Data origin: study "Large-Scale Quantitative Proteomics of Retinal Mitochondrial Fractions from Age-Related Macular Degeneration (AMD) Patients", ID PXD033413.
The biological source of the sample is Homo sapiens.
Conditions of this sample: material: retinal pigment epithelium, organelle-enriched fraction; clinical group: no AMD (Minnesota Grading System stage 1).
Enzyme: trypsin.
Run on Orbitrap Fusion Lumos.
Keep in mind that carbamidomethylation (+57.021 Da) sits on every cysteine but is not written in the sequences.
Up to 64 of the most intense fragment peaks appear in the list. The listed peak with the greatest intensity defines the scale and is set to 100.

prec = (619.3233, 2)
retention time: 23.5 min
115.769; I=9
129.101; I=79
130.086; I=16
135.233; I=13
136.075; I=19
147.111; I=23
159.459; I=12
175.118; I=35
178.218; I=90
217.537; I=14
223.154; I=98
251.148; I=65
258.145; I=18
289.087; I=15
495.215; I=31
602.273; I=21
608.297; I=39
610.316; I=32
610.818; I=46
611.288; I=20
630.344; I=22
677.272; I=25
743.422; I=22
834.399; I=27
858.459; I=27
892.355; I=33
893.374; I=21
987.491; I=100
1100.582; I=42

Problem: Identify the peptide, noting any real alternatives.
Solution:
#1 HIEDLPEKEK - 99%

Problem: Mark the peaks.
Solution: 147.111 [y1]; 630.344 [y5]; 743.422 [y6]; 858.459 [y7]; 987.491 [y8]; 1100.582 [y9]; 251.148 [b2]; 495.215 [b4]; 608.297 [b5]; 834.399 [b7]; 129.101 [y1-H2O]; 130.086 [y1-NH3]; 258.145 [y2-H2O]; 223.154 [a2]; 610.316 [p-H2O++]; 610.818 [p-H2O++ isotope]

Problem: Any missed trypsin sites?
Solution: Cleavage did not occur after K8; the total is 1.

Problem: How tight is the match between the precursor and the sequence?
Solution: Theoretical m/z 619.3248; mass error -2.4 ppm.

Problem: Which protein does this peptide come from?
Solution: Guanine nucleotide-binding protein G(I)/G(S)/G(O) subunit gamma-11 (GNG11, P61952), residues 5 to 14.

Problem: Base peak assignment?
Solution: For m/z 987.491, the assignment is y8: the last 8 residues (EDLPEKEK), charge 1+.